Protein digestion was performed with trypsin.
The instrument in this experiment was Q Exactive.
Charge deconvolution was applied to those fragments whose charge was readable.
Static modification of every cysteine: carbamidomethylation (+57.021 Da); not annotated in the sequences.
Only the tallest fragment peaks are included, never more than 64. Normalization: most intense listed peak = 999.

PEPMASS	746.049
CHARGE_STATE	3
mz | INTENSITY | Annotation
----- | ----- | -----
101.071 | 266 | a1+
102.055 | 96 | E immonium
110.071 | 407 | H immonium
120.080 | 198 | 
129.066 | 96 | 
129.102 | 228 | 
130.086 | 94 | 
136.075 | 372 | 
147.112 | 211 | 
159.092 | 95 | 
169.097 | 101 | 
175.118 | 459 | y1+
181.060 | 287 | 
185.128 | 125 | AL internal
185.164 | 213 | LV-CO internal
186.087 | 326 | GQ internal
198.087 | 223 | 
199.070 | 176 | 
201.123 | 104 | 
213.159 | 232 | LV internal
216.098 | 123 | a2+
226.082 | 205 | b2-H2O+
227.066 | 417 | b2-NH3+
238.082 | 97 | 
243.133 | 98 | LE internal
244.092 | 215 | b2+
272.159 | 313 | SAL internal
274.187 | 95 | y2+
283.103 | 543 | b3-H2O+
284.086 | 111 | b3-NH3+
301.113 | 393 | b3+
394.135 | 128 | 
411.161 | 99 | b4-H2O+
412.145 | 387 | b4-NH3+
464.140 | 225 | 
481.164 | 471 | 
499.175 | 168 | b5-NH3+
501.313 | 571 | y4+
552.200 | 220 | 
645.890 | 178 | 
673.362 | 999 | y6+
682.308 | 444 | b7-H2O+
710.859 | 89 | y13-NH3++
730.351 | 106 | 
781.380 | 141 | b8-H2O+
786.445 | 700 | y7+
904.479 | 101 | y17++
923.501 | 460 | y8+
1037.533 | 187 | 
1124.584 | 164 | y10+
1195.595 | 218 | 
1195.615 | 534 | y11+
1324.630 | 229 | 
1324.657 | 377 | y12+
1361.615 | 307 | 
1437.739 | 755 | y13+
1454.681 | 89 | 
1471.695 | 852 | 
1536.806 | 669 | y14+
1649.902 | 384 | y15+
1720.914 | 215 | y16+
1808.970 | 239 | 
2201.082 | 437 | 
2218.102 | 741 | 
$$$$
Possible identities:
- QDGQSALVLEASNHLGDNLVR (prob. 0.99)
PTMs: none
Calculated mass: 2235.1244 Da
Cleavages seen: 16 of 20
Precursor neutral mass: 2235.125 Da
Stretches of unproven order: Q1-D2, S12-N13, G16-D17, N18-L19